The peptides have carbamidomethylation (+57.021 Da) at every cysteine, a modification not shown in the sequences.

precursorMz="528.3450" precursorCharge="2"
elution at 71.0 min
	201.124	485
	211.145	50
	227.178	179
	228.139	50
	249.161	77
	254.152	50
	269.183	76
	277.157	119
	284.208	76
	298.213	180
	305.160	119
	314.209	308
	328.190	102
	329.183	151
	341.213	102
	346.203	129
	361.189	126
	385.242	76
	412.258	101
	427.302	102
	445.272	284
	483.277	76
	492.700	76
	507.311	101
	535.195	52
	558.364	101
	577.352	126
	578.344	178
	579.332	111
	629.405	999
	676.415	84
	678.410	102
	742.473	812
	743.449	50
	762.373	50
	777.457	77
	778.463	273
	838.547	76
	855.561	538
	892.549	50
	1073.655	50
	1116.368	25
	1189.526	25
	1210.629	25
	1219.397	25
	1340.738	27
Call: SLLLALVQAK
Certainty: 0.99
PTMs: none; Calculated monoisotopic mass: 1054.6750 Da; Intensity explained: 62%; Bond coverage: 7 of 9; Measured neutral mass: 1054.675 Da; Residues whose order the peaks leave open: S1-L2, A9-K10
Peak annotations:
y3: 346.203
y4: 445.272
y5: 558.364
y6: 629.405
y7: 742.473
y8: 855.561
b2: 201.124
b3: 314.209
b8: 838.547
y3-NH3: 329.183
b9-NH3: 892.549
int(LL): 227.178
int(LLA): 298.213
int(ALVQ): 412.258

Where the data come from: Organism: Oncorhynchus mykiss. Recorded for this sample: material: posterior intestinal mucosa; treatment: Yersinia ruckeri biotype 1 (CSF007-82) bath exposure; time: 3 days post exposure; extract: FASP tryptic digest. The digestion used trypsin. Instrument of acquisition: TripleTOF 5600.